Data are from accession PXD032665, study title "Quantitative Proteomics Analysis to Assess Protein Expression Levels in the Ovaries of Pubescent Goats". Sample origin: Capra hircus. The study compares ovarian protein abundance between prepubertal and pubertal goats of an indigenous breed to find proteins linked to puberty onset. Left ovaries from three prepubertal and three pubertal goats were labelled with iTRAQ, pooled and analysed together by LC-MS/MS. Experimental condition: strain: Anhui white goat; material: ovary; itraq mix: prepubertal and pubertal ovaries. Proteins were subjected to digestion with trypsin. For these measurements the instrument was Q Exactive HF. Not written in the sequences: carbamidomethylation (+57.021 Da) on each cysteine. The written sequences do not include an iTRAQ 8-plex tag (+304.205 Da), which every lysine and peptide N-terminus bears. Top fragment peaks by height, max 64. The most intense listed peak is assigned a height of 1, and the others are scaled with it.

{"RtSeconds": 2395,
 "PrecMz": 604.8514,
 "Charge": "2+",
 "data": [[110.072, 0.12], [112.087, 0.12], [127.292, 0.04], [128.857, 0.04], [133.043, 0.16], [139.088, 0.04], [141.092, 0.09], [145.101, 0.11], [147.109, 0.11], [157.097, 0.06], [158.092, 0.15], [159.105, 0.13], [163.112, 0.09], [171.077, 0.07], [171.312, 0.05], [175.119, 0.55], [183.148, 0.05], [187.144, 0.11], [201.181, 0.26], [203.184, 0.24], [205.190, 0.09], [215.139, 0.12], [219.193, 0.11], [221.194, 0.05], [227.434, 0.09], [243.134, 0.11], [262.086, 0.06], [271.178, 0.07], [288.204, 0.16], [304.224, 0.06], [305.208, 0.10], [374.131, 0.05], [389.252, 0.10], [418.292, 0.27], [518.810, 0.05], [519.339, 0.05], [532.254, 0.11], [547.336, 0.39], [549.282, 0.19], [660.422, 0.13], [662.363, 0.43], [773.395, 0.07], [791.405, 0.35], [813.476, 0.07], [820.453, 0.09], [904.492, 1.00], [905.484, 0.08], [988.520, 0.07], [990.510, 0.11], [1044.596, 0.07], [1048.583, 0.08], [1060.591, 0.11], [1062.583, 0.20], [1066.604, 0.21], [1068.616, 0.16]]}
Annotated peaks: 112.087 = R-NH3 immonium, 133.043 = C(cam) immonium, 158.092 = y1-NH3, 175.119 = y1, 271.178 = y2-NH3, 288.204 = y2, 389.252 = y3, 418.292 = b1, 519.339 = a2, 532.254 = y4-NH3, 547.336 = b2, 549.282 = y4, 660.422 = b3, 662.363 = y5, 773.395 = y6-H2O, 791.405 = y6, 820.453 = b4
ID: LEICTLR (prob. 99%)
Formula: C45[13C]7H93N14[15N]O15S
Monoisotopic mass: 1207.6901 Da
Error: -1.6 ppm
Explained intensity: 42%
Observed mass: 1207.688 Da
Residues whose order the peaks leave open: none